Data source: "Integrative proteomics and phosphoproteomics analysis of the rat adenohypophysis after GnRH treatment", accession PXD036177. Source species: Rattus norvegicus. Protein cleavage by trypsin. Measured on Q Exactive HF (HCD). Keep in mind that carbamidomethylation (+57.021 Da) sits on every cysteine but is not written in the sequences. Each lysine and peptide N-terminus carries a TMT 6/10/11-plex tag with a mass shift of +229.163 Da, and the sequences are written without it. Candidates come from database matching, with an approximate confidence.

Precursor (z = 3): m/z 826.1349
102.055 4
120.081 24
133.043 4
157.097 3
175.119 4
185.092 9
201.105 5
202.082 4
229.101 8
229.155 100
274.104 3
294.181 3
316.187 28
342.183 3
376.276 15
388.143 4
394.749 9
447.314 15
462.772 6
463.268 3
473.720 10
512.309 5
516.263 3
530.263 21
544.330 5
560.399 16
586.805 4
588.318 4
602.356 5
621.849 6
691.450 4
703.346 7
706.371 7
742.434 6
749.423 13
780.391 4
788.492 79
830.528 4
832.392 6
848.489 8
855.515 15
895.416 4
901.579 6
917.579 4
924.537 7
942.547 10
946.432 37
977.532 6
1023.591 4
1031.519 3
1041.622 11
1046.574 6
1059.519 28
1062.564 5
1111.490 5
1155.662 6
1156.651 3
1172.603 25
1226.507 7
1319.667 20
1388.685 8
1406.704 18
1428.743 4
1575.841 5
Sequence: LNSPTLSVNSEGFIPMLAK (confidence 99%)
Mods: only the fixed ones
Theoretical neutral mass: 2475.3813 Da
Precursor error: +0.6 ppm
From protein: Conserved oligomeric Golgi complex subunit 3 (Cog3, A0ABK0LEZ8)
Residues: 276-294
Precursor neutral mass: 2475.383 Da
Stretches of unproven order: L1-S3, P4-T5, S10-G12, P15-M16
Matched peaks: 376.276 [y1] | 447.314 [y2] | 560.399 [y3] | 788.492 [y5] | 394.749 [y5²⁺] | 901.579 [y6] | 544.330 [b3] | 742.434 [b5] | 855.515 [b6] | 942.547 [b7] | 1041.622 [b8] | 1155.662 [b9] | 1428.743 [b12] | 1575.841 [b13] | 924.537 [b7-H2O] | 274.104 [int. SEG] | 342.183 [int. IPM] | 102.055 [immonium E] | 120.081 [immonium F]